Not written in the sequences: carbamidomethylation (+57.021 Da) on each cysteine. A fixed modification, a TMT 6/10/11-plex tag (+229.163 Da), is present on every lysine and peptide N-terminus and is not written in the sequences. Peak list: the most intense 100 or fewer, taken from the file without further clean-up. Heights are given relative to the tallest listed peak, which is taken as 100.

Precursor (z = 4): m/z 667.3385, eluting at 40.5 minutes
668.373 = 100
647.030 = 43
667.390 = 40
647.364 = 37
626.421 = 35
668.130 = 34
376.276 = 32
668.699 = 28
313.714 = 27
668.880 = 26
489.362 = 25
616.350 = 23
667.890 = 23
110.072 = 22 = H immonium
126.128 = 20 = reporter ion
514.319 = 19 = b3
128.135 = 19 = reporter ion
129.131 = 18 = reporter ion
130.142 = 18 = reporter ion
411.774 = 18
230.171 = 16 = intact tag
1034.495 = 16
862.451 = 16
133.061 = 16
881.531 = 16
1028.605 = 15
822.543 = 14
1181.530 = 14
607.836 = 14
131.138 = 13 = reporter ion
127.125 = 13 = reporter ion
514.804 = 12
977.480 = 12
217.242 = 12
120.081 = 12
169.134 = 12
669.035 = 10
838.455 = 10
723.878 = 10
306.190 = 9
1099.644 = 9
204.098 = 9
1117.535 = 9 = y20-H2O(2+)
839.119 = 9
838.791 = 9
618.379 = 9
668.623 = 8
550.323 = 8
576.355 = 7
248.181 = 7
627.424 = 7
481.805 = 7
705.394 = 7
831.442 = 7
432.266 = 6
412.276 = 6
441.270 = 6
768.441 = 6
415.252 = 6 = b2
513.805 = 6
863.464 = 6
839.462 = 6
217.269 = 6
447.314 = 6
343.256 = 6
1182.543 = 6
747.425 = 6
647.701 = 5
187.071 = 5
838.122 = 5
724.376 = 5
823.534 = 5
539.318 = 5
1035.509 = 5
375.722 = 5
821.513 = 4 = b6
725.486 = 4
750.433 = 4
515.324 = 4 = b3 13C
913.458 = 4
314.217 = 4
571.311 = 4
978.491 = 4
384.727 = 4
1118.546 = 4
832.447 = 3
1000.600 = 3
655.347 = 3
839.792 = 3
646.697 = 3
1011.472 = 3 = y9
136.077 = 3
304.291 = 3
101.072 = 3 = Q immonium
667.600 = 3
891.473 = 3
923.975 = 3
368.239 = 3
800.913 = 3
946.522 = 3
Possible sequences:
- GQVPPLVTTECMIQDQGHSSPR (90%)
Molecular formula: C109[13C]4H185N32[15N]O37S2 | Error: +3.5 ppm | Matched intensity: 16% | Measured neutral mass: 2665.325 Da | Residues whose order the peaks leave open: G1-Q2, P4-L6, V7-I13, Q14-R22

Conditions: Taxon: Rattus norvegicus. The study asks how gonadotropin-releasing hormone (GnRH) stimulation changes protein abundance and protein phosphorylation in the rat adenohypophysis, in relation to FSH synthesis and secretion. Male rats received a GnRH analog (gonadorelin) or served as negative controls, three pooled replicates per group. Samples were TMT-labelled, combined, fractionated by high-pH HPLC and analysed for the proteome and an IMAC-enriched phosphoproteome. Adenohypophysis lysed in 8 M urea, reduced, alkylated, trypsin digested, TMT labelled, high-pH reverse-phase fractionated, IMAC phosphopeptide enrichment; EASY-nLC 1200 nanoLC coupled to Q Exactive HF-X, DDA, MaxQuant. The sample: material: adenohypophysis; multiplexed conditions: negative control and GnRH (gonadorelin) treated. Digest: trypsin. Fragmentation mode: HCD.